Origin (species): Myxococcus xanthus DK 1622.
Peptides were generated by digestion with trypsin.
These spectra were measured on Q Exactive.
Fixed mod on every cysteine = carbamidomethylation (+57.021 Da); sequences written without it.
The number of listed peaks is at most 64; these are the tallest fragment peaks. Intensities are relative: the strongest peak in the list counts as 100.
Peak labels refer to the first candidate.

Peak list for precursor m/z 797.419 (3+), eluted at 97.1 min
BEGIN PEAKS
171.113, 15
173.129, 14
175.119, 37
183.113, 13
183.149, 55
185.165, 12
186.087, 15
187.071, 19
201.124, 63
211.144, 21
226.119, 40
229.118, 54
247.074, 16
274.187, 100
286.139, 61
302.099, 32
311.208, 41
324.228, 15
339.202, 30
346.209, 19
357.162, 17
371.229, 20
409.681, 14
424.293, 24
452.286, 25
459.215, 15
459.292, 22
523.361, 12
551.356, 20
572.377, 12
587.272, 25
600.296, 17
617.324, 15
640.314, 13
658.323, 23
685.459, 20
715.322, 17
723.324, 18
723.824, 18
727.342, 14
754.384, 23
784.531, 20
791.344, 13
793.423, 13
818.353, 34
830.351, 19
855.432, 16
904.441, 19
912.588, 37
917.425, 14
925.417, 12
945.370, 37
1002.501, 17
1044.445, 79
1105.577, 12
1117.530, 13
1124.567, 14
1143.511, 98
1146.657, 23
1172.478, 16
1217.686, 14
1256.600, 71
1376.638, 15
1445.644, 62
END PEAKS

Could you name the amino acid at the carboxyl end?
Lysine, K.

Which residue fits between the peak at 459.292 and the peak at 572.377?
Difference 113.085, in line with leucine or isoleucine (L/I) (residue mass 113.084).

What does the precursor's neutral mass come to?
Mass (neutral) 2389.235 Da, computed as (m/z − 1.00728) × 3.

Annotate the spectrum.
m/z 201.124: y2-NH3
m/z 912.588: y10
m/z 818.353: b7
m/z 1146.657: y12
m/z 658.323: b6
m/z 459.292: y5
m/z 685.459: y7
m/z 784.531: y8
m/z 346.209: y4
m/z 357.162: b3
m/z 917.425: b8
m/z 1217.686: y13
m/z 640.314: b6-H2O
m/z 572.377: y6

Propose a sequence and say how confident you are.
CPVSTICVGQAASM(ox)GAVLLLAGAK
Match confidence: 90%
Apparently also in the isolation window: AGPILVVDDDMFFR, 2+, precursor 797.90. Ions: y1 175.119, b3 226.119, b4 339.202, b5 452.286, b6 551.356, y4 600.296, y5 715.322, y6 830.351, y8 1044.445, y9 1143.511, y10 1256.600